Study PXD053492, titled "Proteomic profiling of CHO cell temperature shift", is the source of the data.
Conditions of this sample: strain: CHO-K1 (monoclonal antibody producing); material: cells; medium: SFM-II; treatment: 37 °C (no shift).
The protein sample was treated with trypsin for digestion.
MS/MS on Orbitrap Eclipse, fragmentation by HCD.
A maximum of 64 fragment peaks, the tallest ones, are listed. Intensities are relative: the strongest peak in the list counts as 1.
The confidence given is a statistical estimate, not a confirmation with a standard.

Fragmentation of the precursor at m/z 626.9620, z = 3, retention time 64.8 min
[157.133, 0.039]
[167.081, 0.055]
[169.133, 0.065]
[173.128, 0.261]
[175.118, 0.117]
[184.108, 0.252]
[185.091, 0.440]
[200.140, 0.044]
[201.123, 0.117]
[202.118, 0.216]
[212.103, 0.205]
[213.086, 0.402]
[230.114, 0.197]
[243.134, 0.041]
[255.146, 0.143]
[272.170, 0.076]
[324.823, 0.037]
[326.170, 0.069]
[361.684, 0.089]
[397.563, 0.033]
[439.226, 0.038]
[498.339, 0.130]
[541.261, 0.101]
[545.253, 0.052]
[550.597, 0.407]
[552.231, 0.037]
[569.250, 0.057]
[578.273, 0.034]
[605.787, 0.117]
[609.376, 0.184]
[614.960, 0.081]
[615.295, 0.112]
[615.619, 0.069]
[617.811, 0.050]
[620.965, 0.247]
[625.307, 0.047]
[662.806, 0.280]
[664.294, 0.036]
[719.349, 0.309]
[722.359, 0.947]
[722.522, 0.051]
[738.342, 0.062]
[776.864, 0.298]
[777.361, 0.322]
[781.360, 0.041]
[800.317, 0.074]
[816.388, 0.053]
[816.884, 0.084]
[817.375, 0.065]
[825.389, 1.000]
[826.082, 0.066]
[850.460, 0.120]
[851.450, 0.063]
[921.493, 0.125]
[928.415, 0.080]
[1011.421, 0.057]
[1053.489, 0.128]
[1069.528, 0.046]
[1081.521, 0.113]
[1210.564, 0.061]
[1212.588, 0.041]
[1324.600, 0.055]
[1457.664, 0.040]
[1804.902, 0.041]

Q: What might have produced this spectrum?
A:
1) QTPDLNEC[Carbamidomethyl]AKPWTYR	99%

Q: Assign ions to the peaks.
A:
y1: 175.118
internal-AK: 200.140
a2: 202.118
b2-H2O: 212.103
b2-NH3: 213.086
b2: 230.114
internal-PDL: 326.170
y5 2+: 361.684
y3: 439.226
y8 2+: 541.261
y13 3+: 550.597
y9 2+: 605.787
p-H2O 3+: 620.965
y4: 625.307
y10 2+: 662.806
y11 2+: 719.349
y5: 722.359
y12 2+: 776.864
y12 2+ M+1: 777.361
y13-H2O 2+: 816.388
y13-H2O 2+ M+1: 816.884
y13 2+: 825.389
y6: 850.460
y7: 921.493
b9-H2O: 1011.421
y8: 1081.521
y9: 1210.564
y10: 1324.600